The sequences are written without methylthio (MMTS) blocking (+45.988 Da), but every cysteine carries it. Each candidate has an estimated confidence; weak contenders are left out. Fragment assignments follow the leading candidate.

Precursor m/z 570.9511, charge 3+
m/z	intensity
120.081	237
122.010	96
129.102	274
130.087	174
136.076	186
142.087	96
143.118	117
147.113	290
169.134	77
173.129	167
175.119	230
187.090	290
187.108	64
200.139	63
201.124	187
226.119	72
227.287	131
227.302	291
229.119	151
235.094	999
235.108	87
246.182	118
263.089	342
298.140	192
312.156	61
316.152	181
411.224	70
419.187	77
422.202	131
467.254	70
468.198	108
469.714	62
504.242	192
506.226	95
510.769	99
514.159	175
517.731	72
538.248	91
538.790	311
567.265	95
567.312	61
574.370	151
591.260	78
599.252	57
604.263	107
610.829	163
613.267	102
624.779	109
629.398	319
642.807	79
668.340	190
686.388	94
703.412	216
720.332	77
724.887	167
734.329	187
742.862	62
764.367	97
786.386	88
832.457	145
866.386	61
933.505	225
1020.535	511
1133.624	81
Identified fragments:
y(1): 147.113
y(5): 574.370
y(6): 703.412
y(7): 832.457
y(8): 933.505
y(8)++: 467.254
y(9): 1020.535
y(9)++: 510.769
y(10): 1133.624
y(10)++: 567.312
y(11)++: 610.829
y(12)++: 668.340
y(13)++: 724.887
b(2): 263.089
y(1)-H2O: 129.102
y(1)-NH3: 130.087
y(3)-NH3++: 200.139
y(6)-NH3: 686.388
a(1): 122.010
a(2): 235.094
internal-SL-CO: 173.129
internal-SL: 201.124
internal-LD: 229.119
internal-LDS-H2O: 298.140
internal-LDS: 316.152
Possible sequences:
#1 CLLDSLSTEESALRK	99%
Modifications: only the fixed ones | Molecular formula: C70H123N19O26S2 | Theoretical neutral mass: 1709.8328 Da | Error: -0.8 ppm | Backbone bonds with an ion: 10 of 14 | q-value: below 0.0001 | Observed mass: 1709.831 Da | Residues the ladder does not order: C1-L2, S11-R14

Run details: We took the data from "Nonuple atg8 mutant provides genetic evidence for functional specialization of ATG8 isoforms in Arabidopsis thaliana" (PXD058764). The sample material stems from Arabidopsis thaliana. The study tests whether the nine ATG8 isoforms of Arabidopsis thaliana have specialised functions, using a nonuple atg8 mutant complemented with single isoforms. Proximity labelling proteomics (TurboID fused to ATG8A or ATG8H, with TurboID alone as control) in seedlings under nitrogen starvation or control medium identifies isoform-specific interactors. Conditions of this sample: strain: Col-0; material: seedlings, 7-day-old; extract: streptavidin pull-down of biotinylated proteins, on-bead trypsin digest. Digested with trypsin. MS instrument: Orbitrap Exploris 480 | fragmentation: HCD.